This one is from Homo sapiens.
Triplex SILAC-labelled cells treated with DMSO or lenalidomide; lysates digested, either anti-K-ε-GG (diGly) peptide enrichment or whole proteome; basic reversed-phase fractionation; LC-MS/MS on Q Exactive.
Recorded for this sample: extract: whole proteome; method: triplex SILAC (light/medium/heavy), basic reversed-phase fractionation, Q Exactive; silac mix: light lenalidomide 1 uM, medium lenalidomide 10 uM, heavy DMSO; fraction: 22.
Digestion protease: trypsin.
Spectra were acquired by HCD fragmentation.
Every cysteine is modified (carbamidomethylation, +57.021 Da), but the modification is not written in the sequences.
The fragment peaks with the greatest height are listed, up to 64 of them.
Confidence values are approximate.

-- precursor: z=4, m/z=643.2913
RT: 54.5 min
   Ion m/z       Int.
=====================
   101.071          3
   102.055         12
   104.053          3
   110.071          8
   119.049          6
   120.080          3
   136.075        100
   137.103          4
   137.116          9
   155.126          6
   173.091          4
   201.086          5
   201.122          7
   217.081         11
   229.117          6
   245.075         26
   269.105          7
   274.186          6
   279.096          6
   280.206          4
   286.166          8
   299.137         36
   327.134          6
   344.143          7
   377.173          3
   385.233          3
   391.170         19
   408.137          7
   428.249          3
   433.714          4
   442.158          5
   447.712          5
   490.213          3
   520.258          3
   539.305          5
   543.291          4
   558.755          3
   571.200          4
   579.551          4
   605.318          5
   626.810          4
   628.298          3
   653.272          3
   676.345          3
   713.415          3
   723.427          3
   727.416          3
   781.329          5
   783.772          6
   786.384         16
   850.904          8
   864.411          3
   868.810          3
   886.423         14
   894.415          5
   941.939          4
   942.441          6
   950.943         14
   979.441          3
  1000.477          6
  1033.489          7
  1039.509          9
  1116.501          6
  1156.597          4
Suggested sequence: YYDEVEAEGYVKHDCVGYVM[Oxidation]K (90%)
Chemical formula: C114H164N26O38S2
Monoisotopic mass: 2569.1141 Da
Cleavages seen: 10 of 20
Organism: Homo sapiens
Order not shown by the fragments: G9-Y10, K12-V16, G17-K21
Labelled peaks: E immonium (102.055), M immonium (104.053), H immonium (110.071), Y immonium (136.075), a2 (299.137), b2 (327.134), b3 (442.158), b4 (571.200), y10++ (626.810), b16+++ (653.272), y11++ (676.345), y13++ (786.384), y14++ (850.904), y15++ (886.423), y16-H2O++ (941.939), y16-NH3++ (942.441), y16++ (950.943), b16++ (979.441), y17++ (1000.477)